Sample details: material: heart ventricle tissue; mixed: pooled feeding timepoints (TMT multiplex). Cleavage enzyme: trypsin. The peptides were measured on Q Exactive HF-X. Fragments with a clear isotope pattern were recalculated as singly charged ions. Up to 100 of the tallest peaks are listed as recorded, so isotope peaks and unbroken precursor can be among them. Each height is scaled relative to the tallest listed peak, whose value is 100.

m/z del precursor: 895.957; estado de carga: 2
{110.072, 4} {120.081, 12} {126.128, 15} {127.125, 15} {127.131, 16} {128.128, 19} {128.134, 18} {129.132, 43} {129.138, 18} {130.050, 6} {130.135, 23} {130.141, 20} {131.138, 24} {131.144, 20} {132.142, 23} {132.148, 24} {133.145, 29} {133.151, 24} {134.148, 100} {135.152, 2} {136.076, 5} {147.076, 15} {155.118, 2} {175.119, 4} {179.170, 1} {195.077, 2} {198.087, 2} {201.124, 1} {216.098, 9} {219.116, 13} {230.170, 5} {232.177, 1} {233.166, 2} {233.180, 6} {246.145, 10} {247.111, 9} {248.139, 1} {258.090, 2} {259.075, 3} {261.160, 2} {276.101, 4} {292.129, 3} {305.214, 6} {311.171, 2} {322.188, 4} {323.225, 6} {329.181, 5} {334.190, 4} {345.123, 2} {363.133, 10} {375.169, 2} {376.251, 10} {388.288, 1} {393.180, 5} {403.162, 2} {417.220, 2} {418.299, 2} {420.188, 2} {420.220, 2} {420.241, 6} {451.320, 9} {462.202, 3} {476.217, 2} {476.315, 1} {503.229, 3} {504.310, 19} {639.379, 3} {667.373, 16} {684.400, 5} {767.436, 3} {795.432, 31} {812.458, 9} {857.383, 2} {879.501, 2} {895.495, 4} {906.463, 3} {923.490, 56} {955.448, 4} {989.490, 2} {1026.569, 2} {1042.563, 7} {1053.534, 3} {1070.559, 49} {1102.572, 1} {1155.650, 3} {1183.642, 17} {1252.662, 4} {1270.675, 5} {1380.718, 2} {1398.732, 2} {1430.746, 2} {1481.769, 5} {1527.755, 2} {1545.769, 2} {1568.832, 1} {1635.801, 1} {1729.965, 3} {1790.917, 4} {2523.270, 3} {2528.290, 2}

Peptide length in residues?
Residue count: 12.

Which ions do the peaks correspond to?
* 147.076 = y_1 +Q
* 246.145 = y_2 +V
* 393.180 = y_3 +M(+15.99)
* 376.251 = b_1 +(+304.21)-A
* 504.310 = b_2 +Q
* 667.373 = b_3 +Y
* 795.432 = b_4 +Q
* 923.490 = b_5 +Q
* 1070.559 = b_6 +F
* 1183.642 = b_7 +L
* 1270.675 = b_8 +S
* 1398.732 = b_9 +Q
* 1545.769 = b_10 +M(+15.99)
* 329.181 = y_3-64
* 375.169 = y_3-18
* 503.229 = y_4-18
* 906.463 = b_5-17
* 1053.534 = b_6-17
* 1252.662 = b_8-18
* 1380.718 = b_9-18
* 1481.769 = b_10-64
* 1527.755 = b_10-18
* 476.315 = a_2
* 639.379 = a_3
* 767.436 = a_4
* 895.495 = a_5
* 1042.563 = a_6
* 1155.650 = a_7
* 1790.917 = parent
* 198.087 = int(SQ-18)
* 201.124 = int(LS)
* 216.098 = int(SQ)
* 219.116 = int(M(+15.99)V-28)
* 233.166 = int(FL-28)
* 247.111 = int(M(+15.99)V)
* 261.160 = int(FL)
* 276.101 = int(QM(+15.99))
* 292.129 = int(QY)
* 345.123 = int(SQM(+15.99)-18)
* 363.133 = int(SQM(+15.99))
* 420.188 = int(QYQ)
* 462.202 = int(SQM(+15.99)V)
* 476.217 = int(LSQM(+15.99))
* 120.081 = immonium F
* 136.076 = immonium Y
* 305.214 = tag ion
* 126.128 = tag reporter
* 127.125 = tag reporter
* 127.131 = tag reporter
* 128.128 = tag reporter
* 128.134 = tag reporter
* 129.132 = tag reporter
* 129.138 = tag reporter
* 130.135 = tag reporter
* 130.141 = tag reporter
* 131.138 = tag reporter
* 131.144 = tag reporter
* 132.142 = tag reporter
* 132.148 = tag reporter
* 133.145 = tag reporter
* 133.151 = tag reporter
* 134.148 = tag reporter
* 135.152 = tag reporter

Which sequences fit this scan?
1. (+304.21)-AQYQQFLSQM(+15.99)VQ (confidence 0.99)

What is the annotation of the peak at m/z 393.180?
Assignment for m/z 393.180: y_3, i.e. the last 3 residues (MVQ), charge 1+.